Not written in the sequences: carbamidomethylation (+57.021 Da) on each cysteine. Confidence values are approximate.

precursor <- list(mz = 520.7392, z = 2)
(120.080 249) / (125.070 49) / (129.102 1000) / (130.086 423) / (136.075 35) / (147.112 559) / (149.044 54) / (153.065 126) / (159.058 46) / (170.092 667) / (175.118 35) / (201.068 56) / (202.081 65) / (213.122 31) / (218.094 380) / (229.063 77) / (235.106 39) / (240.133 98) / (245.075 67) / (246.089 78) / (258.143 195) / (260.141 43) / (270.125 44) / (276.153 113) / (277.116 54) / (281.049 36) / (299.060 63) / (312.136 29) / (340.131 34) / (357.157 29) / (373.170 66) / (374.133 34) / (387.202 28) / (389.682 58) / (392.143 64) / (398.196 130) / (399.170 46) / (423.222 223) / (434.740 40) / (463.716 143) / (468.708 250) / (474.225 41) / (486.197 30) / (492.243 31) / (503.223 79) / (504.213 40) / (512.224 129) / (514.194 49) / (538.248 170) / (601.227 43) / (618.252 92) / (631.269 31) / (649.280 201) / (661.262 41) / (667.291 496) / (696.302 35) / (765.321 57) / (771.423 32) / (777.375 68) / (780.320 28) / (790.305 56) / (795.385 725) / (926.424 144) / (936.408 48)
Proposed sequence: NMKEDFEK (confidence 99%)
Formula: C44H69N11O16S | Calculated mass: 1039.4644 Da | Precursor error: -0.6 ppm | Bonds covered: 7 of 7 | Observed mass: 1039.464 Da | Order taken from the database: none
Assignments: 147.112: y1 | 276.153: y2 | 423.222: y3 | 538.248: y4 | 667.291: y5 | 795.385: y6 | 398.196: y6²⁺ | 926.424: y7 | 463.716: y7²⁺ | 246.089: b2 | 503.223: b4 | 618.252: b5 | 765.321: b6 | 129.102: y1-H2O | 130.086: y1-NH3 | 258.143: y2-H2O | 649.280: y5-H2O | 777.375: y6-H2O | 389.682: y6-NH3²⁺ | 229.063: b2-NH3 | 357.157: b3-NH3 | 486.197: b4-NH3 | 601.227: b5-NH3 | 218.094: a2 | 512.224: parent-NH3²⁺ | 245.075: internal ED | 260.141: internal MK | 277.116: internal FE | 373.170: internal KED | 374.133: internal EDF-H2O | 392.143: internal EDF | 504.213: internal MKED | 120.080: immonium F

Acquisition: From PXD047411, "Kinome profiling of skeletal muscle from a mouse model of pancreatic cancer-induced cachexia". Biological source: Mus musculus. Experimental condition: strain: C57BL/6J; material: quadriceps muscle; extract: multiplexed kinase inhibitor bead enrichment. Protein digestion was performed with trypsin. Recorded with HCD fragmentation (instrument: Q Exactive HF).